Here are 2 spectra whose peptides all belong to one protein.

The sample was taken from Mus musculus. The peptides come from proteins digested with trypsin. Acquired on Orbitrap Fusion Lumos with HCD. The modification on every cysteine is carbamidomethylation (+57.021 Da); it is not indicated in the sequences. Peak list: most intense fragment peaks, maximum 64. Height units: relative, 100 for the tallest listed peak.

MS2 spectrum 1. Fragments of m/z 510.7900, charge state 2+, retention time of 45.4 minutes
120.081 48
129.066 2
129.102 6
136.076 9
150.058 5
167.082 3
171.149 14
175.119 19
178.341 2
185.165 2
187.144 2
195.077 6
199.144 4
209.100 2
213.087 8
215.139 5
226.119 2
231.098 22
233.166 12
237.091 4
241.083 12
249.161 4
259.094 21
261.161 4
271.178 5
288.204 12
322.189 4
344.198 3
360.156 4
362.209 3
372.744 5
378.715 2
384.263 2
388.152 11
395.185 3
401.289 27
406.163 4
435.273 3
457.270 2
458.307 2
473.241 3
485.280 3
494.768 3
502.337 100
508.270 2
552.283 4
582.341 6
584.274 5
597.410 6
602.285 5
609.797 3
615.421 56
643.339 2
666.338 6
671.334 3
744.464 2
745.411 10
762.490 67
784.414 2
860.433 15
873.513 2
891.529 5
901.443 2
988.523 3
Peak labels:
y1 +R	175.119
y2 +I	288.204
y3 +L	401.289
y4 +T	502.337
y5 +L	615.421
y6 +F	762.490
y7 +E	891.529
b2 +EE	259.094
b3 +F	406.163
y2-NH3	271.178
y3-NH3	384.263
y5-H2O	597.410
y6-H2O++	372.744
b2-H2O	241.083
b3-H2O	388.152
b5-H2O	602.285
a2	231.098
int. LT-CO	187.144
int. LT	215.139
int. FL-CO	233.166
int. FL	261.161
int. FLT-H2O	344.198
int. FLT	362.209
imm F	120.081
Top hit: EEFLTLIR, near certain, 99%
Another precursor seems to contribute: VVLDDKDYFLFR, charge 3, m/z 510.60; its peaks: b2 199.144, y2 322.189, y3 435.273, y4 582.341, y5 745.411, y6 860.433, y7 988.523

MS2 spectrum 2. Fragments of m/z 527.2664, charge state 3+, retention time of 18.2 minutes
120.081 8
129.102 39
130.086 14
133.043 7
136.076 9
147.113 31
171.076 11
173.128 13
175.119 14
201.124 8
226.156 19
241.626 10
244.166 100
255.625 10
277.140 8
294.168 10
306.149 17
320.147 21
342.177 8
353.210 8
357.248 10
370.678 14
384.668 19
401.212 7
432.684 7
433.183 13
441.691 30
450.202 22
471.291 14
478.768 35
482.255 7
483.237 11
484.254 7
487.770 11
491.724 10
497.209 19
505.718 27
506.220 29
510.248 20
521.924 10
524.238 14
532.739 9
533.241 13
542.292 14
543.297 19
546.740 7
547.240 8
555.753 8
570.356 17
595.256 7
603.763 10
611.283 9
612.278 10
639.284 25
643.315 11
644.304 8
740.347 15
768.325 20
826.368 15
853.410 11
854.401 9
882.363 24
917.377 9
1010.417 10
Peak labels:
y1 +K	147.113
y2 +P	244.166
y3 +L	357.248
y4 +N	471.291
y5 +V	570.356
b2 +HR	294.168
b4 +SE	510.248
b4++	255.625
b5 +E	639.284
b5++	320.147
b6 +E	768.325
b6++	384.668
b7 +N	882.363
b7++	441.691
b8 +Q	1010.417
b8++	505.718
b10++ +VN	612.278
y1-H2O	129.102
y1-NH3	130.086
y2-H2O	226.156
b2-NH3	277.140
b7-H2O++	432.684
b7-NH3++	433.183
b8-NH3++	497.209
b9-NH3++	546.740
b10-NH3++	603.763
a3	353.210
int. NQV	342.177
b8++ M+1	506.220
b9-NH3++ M+1	547.240
Top hit: HRSEEENQVNLPK, near certain, 99%

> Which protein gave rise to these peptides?
GTP cyclohydrolase 1 (Gch1, Q05915).

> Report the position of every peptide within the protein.
HRSEEENQVNLPK (49-61), EEFLTLIR (233-240).

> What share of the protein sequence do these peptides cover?
covered=21; length=241 residues; coverage=9%